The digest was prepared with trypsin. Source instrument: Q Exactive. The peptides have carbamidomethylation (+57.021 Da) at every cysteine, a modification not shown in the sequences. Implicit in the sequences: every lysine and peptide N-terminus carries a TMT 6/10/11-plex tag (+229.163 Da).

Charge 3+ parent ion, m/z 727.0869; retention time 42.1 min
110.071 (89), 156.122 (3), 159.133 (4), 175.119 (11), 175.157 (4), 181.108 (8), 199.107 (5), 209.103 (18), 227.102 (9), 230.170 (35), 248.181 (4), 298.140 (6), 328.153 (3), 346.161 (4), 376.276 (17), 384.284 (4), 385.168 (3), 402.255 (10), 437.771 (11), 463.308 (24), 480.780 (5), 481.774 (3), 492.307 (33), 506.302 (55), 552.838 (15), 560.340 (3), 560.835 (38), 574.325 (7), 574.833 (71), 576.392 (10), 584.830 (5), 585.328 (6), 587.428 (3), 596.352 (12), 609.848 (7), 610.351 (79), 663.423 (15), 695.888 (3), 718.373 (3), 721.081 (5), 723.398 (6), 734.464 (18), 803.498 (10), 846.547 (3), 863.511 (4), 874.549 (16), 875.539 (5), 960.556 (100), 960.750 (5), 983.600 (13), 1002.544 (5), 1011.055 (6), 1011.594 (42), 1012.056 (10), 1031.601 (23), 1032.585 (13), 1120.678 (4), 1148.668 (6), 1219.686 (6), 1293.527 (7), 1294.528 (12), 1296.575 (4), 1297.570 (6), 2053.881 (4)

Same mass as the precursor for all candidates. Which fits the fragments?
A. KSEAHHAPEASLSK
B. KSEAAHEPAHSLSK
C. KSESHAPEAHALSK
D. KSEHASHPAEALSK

Answer A: KSEAHHAPEASLSK.

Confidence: near certain, 99%
Identified fragments: 960.556 is y7, 110.071 is immonium H, 610.351 is b7++, 574.833 is b6++, 506.302 is b5++, 1011.594 is b5, 230.170 is tag ion, 463.308 is y2, 1031.601 is y8, 209.103 is internal AH, 734.464 is y5, 376.276 is y1, 874.549 is b4, 663.423 is y4, 983.600 is a5, 437.771 is b4++, 803.498 is b3, 576.392 is y3, 402.255 is b3++, 227.102 is internal PE, 181.108 is internal AH-CO, 298.140 is internal APE, 1148.668 is b6, 723.398 is b9++, 585.328 is y9++ isotope, 1219.686 is b7, 721.081 is prec-H2O+++, 584.830 is y9++, 480.780 is y7++, 199.107 is internal PE-CO, 863.511 is y6, 346.161 is internal AHH, 846.547 is a4, 385.168 is internal PEAS, 587.428 is b1